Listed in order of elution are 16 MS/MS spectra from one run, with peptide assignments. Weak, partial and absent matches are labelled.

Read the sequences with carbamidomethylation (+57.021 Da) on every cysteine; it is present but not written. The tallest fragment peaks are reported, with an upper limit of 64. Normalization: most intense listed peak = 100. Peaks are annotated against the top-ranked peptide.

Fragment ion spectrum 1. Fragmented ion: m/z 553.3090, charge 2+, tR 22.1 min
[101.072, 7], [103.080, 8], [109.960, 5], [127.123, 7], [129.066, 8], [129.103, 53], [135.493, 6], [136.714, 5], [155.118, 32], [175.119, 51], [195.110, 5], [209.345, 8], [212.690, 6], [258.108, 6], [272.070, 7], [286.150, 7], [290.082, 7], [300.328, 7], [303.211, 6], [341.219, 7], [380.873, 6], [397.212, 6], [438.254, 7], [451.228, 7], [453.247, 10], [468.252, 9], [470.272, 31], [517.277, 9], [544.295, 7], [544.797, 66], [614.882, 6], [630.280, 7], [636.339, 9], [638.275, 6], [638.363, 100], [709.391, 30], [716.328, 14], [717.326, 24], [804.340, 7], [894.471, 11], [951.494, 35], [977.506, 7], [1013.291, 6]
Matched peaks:
y1 +R: 175.119
y4 +PPT: 470.272
y6 +PA: 638.363
y7 +A: 709.391
y9 +GQ: 894.471
y10 +G: 951.494
b1 +(+26)-K: 155.118
b4 +GGQ: 397.212
b5 +A: 468.252
b7 +PA: 636.339
y4-NH3: 453.247
b2-NH3: 195.110
b5-NH3: 451.228
a1: 127.123
parent-H2O^2+: 544.295
parent-NH3^2+: 544.797
Q immonium: 101.072
Proposed peptide: (+26)-KGGQAPAPPTR
P(correct): 90%
Theoretical neutral mass: 1104.6040 Da | Backbone bonds with an ion: 6 of 10 | Protein match: Scinderin (SCIN, Q9Y6U3) | Position in protein: 501-511 | Organism: Homo sapiens | Neutral mass: 1104.603 Da

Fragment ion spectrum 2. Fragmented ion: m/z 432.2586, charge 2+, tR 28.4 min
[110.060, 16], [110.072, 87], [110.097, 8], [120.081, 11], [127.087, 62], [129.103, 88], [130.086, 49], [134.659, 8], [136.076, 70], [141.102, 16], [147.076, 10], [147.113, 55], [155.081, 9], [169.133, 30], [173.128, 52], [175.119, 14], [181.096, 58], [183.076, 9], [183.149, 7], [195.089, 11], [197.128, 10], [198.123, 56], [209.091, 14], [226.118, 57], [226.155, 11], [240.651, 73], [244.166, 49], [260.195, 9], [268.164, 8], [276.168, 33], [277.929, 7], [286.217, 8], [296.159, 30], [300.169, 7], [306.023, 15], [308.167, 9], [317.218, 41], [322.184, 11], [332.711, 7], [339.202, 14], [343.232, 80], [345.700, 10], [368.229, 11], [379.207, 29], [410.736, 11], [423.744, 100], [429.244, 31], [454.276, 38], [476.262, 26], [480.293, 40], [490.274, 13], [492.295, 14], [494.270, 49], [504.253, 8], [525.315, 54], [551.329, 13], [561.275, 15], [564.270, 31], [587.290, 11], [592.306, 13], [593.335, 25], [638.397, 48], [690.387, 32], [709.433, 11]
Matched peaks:
y1 +K: 147.113
y2 +L: 260.195
y3 +G: 317.218
y4 +H: 454.276
y5 +A: 525.315
y6 +L: 638.397
y7 +A: 709.433
b1 +(+26)-Q: 155.081
b2 +A: 226.118
b3 +L: 339.202
y1-H2O: 129.103
y1-NH3: 130.086
b2-NH3: 209.091
b6-NH3: 587.290
a1: 127.087
a2: 198.123
parent-NH3^2+: 423.744
internal-LAHG: 379.207
H immonium: 110.072
Proposed peptide: (+26)-QALAHGLK
P(correct): 90%
Theoretical neutral mass: 862.5025 Da | Backbone bonds with an ion: 7 of 7 | Protein match: Aconitate hydratase, mitochondrial (ACO2, Q99798) | Position in protein: 402-409 | Organism: Homo sapiens | Neutral mass: 862.503 Da

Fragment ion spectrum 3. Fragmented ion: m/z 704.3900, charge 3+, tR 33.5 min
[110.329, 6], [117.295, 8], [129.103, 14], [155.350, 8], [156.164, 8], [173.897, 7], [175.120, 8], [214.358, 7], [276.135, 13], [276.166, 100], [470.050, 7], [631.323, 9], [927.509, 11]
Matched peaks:
y1 +R: 175.120
y2 +T: 276.166
Proposed peptide: QTFKIPGPLMADFIFKTR selected as M+1
P(correct): 40%
Lower-ranked matches: something unlisted, probability 60%
Neutral mass: 2110.148 Da (M+1 peak)

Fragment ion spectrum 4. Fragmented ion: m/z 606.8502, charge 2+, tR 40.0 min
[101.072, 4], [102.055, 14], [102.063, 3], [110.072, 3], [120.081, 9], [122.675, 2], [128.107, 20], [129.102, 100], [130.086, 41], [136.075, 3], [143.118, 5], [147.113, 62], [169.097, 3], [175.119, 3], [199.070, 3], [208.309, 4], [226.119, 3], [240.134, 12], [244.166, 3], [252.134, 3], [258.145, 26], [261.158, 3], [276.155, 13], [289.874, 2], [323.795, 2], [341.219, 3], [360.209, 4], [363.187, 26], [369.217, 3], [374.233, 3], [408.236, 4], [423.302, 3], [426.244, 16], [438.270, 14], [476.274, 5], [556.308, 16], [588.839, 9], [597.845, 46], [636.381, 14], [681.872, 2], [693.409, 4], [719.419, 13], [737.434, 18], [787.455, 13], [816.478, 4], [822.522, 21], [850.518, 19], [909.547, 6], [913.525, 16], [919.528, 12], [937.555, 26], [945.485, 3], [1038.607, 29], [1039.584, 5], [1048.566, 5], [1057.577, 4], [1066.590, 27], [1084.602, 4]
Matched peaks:
y1 +K: 147.113
y2 +E: 276.155
y3 +S: 363.187
y4 +L: 476.274
y7 +PLT: 787.455
b3 +(ac)-LNR: 426.244
b5 +PL: 636.381
b6 +T: 737.434
b6^2+: 369.217
b7 +L: 850.518
b8 +S: 937.555
b9 +E: 1066.590
y1-H2O: 129.102
y1-NH3: 130.086
y2-H2O: 258.145
y9-H2O: 1039.584
b2-H2O: 252.134
b3-H2O: 408.236
b6-H2O: 719.419
b6-H2O^2+: 360.209
b8-H2O: 919.528
b9-H2O: 1048.566
a1: 128.107
a7: 822.522
a8: 909.547
parent-H2O^2+: 597.845
E immonium: 102.055
Proposed peptide: (ac)-LNRPLTLSEK
P(correct): 90%
Theoretical neutral mass: 1211.6874 Da | Backbone bonds with an ion: 6 of 9 | Protein match: Aconitate hydratase, mitochondrial (ACO2, Q99798) | Position in protein: 59-68 | Organism: Homo sapiens | Neutral mass: 1211.686 Da

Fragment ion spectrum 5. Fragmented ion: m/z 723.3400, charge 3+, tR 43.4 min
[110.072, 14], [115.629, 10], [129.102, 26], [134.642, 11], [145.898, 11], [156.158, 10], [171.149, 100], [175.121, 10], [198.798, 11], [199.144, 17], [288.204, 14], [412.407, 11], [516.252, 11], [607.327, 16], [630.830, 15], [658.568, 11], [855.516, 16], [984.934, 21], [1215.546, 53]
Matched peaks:
y1 +R: 175.121
y2 +L: 288.204
y5 +GDF: 607.327
y9^2+: 516.252
y11 +PS: 1215.546
y18^2+: 984.934
b2 +VV: 199.144
a2: 171.149
H immonium: 110.072
Proposed peptide: VVSAEEEAHPSPPDDGDFLR selected as M+1
P(correct): 90%
Theoretical neutral mass: 2165.9865 Da | Backbone bonds with an ion: 6 of 19 | Protein match: Exocyst complex component 3-like protein 4 (EXOC3L4, Q17RC7) | Position in protein: 217-236 | Organism: Homo sapiens | Neutral mass: 2166.998 Da (M+1 peak)

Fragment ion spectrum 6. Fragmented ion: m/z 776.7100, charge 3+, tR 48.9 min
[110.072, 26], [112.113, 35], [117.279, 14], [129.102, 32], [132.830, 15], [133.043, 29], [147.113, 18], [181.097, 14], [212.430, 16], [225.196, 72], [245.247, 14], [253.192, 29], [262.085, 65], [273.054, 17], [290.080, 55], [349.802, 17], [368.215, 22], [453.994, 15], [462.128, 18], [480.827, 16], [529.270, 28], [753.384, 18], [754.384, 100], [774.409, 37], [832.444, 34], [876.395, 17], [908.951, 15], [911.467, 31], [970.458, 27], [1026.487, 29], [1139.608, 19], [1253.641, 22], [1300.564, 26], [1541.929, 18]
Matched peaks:
y1 +K: 147.113
y7: 774.409
y8 +H: 911.467
y9 +D: 1026.487
y10 +L: 1139.608
y11 +N: 1253.641
y15^2+: 832.444
b2 +CE: 290.080
b4 +GD: 462.128
y1-H2O: 129.102
a1: 133.043
a2: 262.085
H immonium: 110.072
Proposed peptide: CEGDTTPTIVNLDHPVISCAK selected as M+1
P(correct): 90%
Theoretical neutral mass: 2326.0933 Da | Backbone bonds with an ion: 9 of 20 | Protein match: Hepatocyte growth factor (HGF, P14210) | Position in protein: 469-489 | Organism: Homo sapiens | Neutral mass: 2327.108 Da (M+1 peak)

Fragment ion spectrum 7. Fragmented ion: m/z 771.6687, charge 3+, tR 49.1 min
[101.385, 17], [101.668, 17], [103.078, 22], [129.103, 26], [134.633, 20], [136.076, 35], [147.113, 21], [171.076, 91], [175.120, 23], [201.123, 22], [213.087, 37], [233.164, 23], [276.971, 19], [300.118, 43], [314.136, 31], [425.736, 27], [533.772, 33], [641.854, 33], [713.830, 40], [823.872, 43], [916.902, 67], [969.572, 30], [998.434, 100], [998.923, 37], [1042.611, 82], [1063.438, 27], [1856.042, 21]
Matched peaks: -
Proposed peptide: no reliable match
Neutral mass: 2311.984 Da

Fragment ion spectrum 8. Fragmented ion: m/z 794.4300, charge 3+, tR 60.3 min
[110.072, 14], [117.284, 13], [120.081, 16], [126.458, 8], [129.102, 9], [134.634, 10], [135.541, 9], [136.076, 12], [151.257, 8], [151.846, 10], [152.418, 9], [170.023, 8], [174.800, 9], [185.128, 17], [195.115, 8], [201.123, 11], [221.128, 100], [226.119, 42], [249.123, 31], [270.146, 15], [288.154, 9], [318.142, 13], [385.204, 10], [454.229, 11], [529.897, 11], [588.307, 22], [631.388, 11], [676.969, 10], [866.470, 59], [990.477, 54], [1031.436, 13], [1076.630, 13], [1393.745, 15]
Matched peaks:
y5: 631.388
y9: 1076.630
y12 +DTT: 1393.745
y15^2+ +PQI: 866.470
b2 +TF: 249.123
y1-H2O: 129.102
b3-H2O: 318.142
a2: 221.128
internal-TV: 201.123
internal-PQ: 226.119
internal-STV-H2O: 270.146
internal-STV: 288.154
internal-PQID: 454.229
F immonium: 120.081
Proposed peptide: TFSTVLPQIDTTGQLFVQTRK selected as M+1
P(correct): 90%
Theoretical neutral mass: 2379.2798 Da | Backbone bonds with an ion: 5 of 20 | Protein match: Acyl-CoA dehydrogenase family member 11 (ACAD11, Q709F0) | Position in protein: 358-378 | Organism: Homo sapiens | Neutral mass: 2380.268 Da (M+1 peak)

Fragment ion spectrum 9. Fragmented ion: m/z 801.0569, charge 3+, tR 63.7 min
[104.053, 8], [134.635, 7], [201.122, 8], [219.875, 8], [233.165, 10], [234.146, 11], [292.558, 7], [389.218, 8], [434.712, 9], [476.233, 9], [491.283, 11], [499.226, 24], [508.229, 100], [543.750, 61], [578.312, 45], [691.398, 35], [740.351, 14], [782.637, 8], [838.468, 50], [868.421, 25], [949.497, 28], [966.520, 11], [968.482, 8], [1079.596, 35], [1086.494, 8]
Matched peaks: -
Proposed peptide: no peptide assigned
Neutral mass: 2400.149 Da

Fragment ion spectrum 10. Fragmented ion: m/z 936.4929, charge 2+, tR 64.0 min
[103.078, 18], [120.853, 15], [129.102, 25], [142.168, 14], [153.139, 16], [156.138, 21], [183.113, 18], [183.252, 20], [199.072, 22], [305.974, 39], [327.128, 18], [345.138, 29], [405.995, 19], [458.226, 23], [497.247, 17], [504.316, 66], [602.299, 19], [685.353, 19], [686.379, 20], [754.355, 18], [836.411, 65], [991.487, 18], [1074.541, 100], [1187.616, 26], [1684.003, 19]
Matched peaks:
y4: 504.316
y10: 1074.541
y11 +L: 1187.616
b3 +N(deam)TQ: 345.138
b4 +I: 458.226
b6 +QV: 685.353
y1-H2O: 129.102
b2-H2O: 199.072
b3-H2O: 327.128
Proposed peptide: N(deam)TQIQVLPEGGETPIFK
P(correct): 80%
Lower-ranked matches: NTQ(deam)IQVLPEGGETPIFK, probability 5%
The fragments leave the site open.
Protein match: Scinderin (SCIN, Q9Y6U3) | Position in protein: 325-341 | Organism: Homo sapiens | Neutral mass: 1870.971 Da

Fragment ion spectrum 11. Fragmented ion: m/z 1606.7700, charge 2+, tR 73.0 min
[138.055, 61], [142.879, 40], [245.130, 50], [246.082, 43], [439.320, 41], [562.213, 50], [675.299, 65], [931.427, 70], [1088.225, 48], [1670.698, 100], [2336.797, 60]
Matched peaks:
y14: 1670.698
b5: 562.213
b6 +I: 675.299
b8 +QQ: 931.427
internal-PF: 245.130
Proposed peptide: SDDPFIQQVALLTLSNNANYSCNQETIR selected as M+1
P(correct): 60%
Lower-ranked matches: something unlisted, probability 40%
Neutral mass: 3211.525 Da (M+1 peak)

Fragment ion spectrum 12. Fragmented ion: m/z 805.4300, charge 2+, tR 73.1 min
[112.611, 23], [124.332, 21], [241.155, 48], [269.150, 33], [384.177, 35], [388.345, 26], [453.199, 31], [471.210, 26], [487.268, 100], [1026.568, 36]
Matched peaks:
y4: 487.268
y9: 1026.568
b2 +(+26)-EL: 269.150
b3 +D: 384.177
b4 +S: 471.210
b4-H2O: 453.199
a2: 241.155
Proposed peptide: (+26)-ELDSITPEVLPGWK
P(correct): 40%
Lower-ranked matches: something unlisted, probability 60%
Neutral mass: 1608.845 Da

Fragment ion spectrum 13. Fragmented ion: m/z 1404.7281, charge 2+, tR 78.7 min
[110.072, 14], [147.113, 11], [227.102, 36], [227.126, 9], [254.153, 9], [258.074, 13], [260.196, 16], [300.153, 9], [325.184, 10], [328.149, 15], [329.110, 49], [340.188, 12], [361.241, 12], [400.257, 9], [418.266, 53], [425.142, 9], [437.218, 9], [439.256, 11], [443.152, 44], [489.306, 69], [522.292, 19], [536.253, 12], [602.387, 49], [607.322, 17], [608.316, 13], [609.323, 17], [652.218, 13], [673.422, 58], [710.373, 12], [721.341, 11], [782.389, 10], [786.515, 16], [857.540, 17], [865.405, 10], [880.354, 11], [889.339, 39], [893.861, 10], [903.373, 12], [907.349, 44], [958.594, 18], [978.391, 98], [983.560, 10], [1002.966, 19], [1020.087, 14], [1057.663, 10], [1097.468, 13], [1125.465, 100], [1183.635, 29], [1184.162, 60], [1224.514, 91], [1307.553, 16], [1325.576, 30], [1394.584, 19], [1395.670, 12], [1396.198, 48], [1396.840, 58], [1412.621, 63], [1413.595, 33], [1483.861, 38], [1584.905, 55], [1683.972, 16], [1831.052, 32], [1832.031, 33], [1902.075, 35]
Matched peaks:
y1 +K: 147.113
y2 +L: 260.196
y3 +T: 361.241
y4 +G: 418.266
y5 +A: 489.306
y6 +I: 602.387
y7 +A: 673.422
y8 +L: 786.515
y9 +A: 857.540
y10 +T: 958.594
y11 +V: 1057.663
y14 +PEI: 1396.840
y15 +S: 1483.861
y16 +T: 1584.905
y17 +V: 1683.972
y18 +F: 1831.052
y19 +A: 1902.075
y20^2+ +H: 1020.087
y23^2+ +PET: 1183.635
b2 +(fo)-ND: 258.074
b3 +A: 329.110
b4 +N: 443.152
b8: 907.349
b9 +A: 978.391
b10 +F: 1125.465
b11 +V: 1224.514
b12 +T: 1325.576
b13 +S: 1412.621
y4-H2O: 400.257
b4-H2O: 425.142
b6-NH3: 652.218
b8-H2O: 889.339
b12-H2O: 1307.553
b13-H2O: 1394.584
b19-H2O^2+: 1002.966
a10: 1097.468
parent-NH3^2+: 1396.198
internal-PE: 227.102
internal-PET: 328.149
internal-PEI: 340.188
internal-PEIV: 439.256
H immonium: 110.072
Proposed peptide: (fo)-NDANPETHAFVTSPEIVTALAIAGTLK
P(correct): 85%
Lower-ranked matches: something unlisted, probability 15%
Theoretical neutral mass: 2807.4341 Da | Backbone bonds with an ion: 21 of 26 | Protein match: Aconitate hydratase, mitochondrial (ACO2, Q99798) | Position in protein: 480-506 | Organism: Homo sapiens | Neutral mass: 2807.442 Da

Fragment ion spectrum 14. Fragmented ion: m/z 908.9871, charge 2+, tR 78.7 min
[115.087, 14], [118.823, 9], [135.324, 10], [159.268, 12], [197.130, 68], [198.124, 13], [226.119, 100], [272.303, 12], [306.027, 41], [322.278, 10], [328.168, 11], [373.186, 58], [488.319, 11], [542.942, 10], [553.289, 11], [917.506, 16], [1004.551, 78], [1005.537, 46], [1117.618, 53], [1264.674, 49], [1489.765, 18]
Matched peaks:
y4: 488.319
y8: 917.506
y9 +S: 1004.551
y10 +L: 1117.618
y11 +F: 1264.674
b2 +(+26)-LG: 197.130
b3 +M: 328.168
b5 +PQ: 553.289
internal-PQ-CO: 198.124
internal-PQ: 226.119
internal-PQF: 373.186
Proposed peptide: (+26)-LGMPQFLSTEAQSLLR
P(correct): 35%
Lower-ranked matches: something unlisted, probability 65%
Neutral mass: 1815.960 Da

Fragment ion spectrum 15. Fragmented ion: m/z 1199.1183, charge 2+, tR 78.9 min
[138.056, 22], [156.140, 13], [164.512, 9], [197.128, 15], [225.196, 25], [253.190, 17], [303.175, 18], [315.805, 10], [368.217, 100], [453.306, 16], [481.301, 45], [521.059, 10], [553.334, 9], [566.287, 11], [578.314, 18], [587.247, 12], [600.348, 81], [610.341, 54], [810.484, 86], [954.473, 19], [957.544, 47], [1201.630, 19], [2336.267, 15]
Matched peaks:
y2 +QR: 303.175
y5 +PTV: 600.348
y7 +PL: 810.484
y8 +F: 957.544
y10 +ED: 1201.630
b2 +(+26)-LL: 253.190
b3 +D: 368.217
b4 +I: 481.301
b5 +E: 610.341
b8 +SQE: 954.473
a2: 225.196
a4: 453.306
Proposed peptide: (+26)-LLDIESQEELEDFPLPTVQR
P(correct): 90%
Theoretical neutral mass: 2396.2111 Da | Backbone bonds with an ion: 10 of 19 | Protein match: Epidermal growth factor receptor kinase substrate 8-like protein 2 (EPS8L2, Q9H6S3) | Position in protein: 103-122 | Organism: Homo sapiens | Neutral mass: 2396.222 Da

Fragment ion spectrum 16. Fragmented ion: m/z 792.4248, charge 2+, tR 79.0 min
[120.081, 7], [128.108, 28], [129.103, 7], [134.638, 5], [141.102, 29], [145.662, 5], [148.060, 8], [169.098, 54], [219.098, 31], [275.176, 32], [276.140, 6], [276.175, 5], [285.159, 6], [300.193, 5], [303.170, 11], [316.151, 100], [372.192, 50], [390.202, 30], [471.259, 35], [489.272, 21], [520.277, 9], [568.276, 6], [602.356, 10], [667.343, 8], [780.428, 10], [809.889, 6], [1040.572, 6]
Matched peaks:
y1 +E: 148.060
y2 +A: 219.098
y3 +P: 316.151
b2 +(ac)-LF: 303.170
b3 +S: 390.202
b4 +V: 489.272
b5 +I: 602.356
b8 +FKY: 1040.572
b2-H2O: 285.159
b3-H2O: 372.192
b4-H2O: 471.259
a1: 128.108
a2: 275.176
internal-PA-CO: 141.102
internal-PA: 169.098
internal-SVI: 300.193
internal-KYEV: 520.277
internal-FKYE: 568.276
F immonium: 120.081
Proposed peptide: (ac)-LFSVIFKYEVPAE
P(correct): 90%
Theoretical neutral mass: 1582.8283 Da | Backbone bonds with an ion: 8 of 12 | Protein match: 4'-phosphopantetheine phosphatase (PANK4, Q9NVE7) | Position in protein: 761-773 | Organism: Homo sapiens | Neutral mass: 1582.835 Da

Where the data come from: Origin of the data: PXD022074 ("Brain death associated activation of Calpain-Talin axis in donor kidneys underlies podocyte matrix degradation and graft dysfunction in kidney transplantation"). Derived from Homo sapiens. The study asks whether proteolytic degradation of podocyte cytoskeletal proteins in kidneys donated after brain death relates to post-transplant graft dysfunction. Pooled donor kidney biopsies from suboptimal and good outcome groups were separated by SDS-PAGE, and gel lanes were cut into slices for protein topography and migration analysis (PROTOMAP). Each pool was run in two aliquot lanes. Experimental condition: run type: fraction series; material: kidney cortex biopsy, pooled; fraction: gel slice 09. The digest was prepared with trypsin. The mass spectrometer was Q Exactive HF.